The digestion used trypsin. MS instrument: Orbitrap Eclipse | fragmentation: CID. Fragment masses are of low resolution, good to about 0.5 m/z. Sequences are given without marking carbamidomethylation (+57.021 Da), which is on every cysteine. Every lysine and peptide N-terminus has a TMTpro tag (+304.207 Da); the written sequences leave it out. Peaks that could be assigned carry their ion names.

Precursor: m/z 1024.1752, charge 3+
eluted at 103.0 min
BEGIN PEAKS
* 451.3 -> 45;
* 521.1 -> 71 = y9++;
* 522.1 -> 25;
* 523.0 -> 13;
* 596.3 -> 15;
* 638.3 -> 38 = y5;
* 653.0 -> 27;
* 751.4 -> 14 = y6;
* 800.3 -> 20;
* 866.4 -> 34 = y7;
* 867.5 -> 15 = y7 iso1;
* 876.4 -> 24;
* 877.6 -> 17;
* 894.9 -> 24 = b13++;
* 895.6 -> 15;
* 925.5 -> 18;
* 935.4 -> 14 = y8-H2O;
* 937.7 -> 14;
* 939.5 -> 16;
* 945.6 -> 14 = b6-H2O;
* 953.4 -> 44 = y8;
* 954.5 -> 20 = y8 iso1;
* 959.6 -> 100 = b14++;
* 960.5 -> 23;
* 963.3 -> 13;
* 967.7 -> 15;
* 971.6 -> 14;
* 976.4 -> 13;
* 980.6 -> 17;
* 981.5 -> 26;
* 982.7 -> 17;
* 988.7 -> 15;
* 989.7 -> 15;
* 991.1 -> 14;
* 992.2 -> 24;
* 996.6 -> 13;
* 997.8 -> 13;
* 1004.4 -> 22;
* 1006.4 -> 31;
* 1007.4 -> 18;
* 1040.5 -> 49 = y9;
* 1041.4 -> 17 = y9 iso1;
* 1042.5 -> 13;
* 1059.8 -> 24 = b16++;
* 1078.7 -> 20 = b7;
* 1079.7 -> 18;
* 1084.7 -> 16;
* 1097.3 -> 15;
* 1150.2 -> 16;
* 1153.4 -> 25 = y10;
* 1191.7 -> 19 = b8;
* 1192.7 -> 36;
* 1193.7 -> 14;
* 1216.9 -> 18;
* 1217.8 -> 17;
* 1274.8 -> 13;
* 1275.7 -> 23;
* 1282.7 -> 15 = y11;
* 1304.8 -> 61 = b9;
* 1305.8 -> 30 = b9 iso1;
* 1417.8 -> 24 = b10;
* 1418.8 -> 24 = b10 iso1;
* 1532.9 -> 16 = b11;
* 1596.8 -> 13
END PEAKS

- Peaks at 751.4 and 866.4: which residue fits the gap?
  The gap amounts to 115.0; the matching residue is aspartate (D) at residue mass 115.0.

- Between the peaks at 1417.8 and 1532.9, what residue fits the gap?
  Gap: 115.1 | Match: aspartate (D) | Residue mass: 115.0

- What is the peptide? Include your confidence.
  SIEEISDLILDQQELSSDLNDSM[Oxidation]R - 0.99

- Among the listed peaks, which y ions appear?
  y5, y6, y7, y8, y9, y10 and y11.

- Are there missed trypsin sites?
  It has none.

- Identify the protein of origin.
  Electroneutral sodium bicarbonate exchanger 1 (SLC4A8, Q2Y0W8), residues 186 to 209.